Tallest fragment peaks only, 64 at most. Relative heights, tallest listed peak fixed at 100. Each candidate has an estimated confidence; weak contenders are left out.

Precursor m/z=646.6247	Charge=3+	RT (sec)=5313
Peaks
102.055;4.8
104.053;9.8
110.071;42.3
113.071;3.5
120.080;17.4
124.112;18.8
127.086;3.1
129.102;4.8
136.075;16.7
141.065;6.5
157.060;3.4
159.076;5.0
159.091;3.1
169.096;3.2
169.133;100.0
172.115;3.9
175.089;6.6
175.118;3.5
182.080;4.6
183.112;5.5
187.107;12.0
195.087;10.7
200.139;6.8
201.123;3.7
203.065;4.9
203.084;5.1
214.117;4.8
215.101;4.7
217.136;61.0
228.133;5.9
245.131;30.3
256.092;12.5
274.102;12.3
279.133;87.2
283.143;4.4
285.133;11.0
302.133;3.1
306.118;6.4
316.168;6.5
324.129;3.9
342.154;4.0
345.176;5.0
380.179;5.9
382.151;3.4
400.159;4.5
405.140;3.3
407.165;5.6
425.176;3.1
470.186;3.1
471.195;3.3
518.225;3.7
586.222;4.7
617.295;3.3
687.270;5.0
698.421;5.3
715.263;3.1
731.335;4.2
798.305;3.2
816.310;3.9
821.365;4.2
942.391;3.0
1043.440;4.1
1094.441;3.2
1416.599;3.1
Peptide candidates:
1. LMASDVNLEDFHGETPY: 0.99
Mods: none
Elemental formula: C85H124N20O30S
Explained intensity: 68%
Bond coverage: 9 of 16
Protein match: Calreticulin (bma-crt-1, A0A0J9XSV8)
Location: 127-143
Taxon: Brugia malayi
Neutral mass: 1936.852 Da
Order not fixed by the main ion series: L1-M2, S4-D5, E9-E14
Fragment ions:
279.13 → y2
217.14 → a2
110.07 → immonium H
245.13 → b2
120.08 → immonium F
136.08 → immonium Y
256.09 → internal ASD-H2O
274.10 → internal ASD
187.11 → internal DV-CO
285.13 → internal FH
195.09 → internal HG
104.05 → immonium M
200.14 → internal NL-CO
175.09 → internal MA-CO
141.07 → internal AS-H2O
316.17 → b3
306.12 → internal HGE-H2O
228.13 → internal NL
380.18 → y3
203.08 → internal MA
159.08 → internal AS
203.07 → internal SD
214.12 → internal VN
102.06 → immonium E
215.10 → internal DV
182.08 → y1
400.16 → internal DFH
821.37 → b15-H2O++
731.34 → b7
342.15 → internal FHG
324.13 → internal HGE
518.23 → b5
471.20 → internal FHGE
405.14 → internal MASD
617.30 → b6
1094.44 → y9
425.18 → internal HGET
302.13 → internal SDV

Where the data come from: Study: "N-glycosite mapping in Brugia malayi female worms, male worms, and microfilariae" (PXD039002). Material from Brugia malayi was analysed. Proteolysis: trypsin. Measured on Q Exactive (HCD).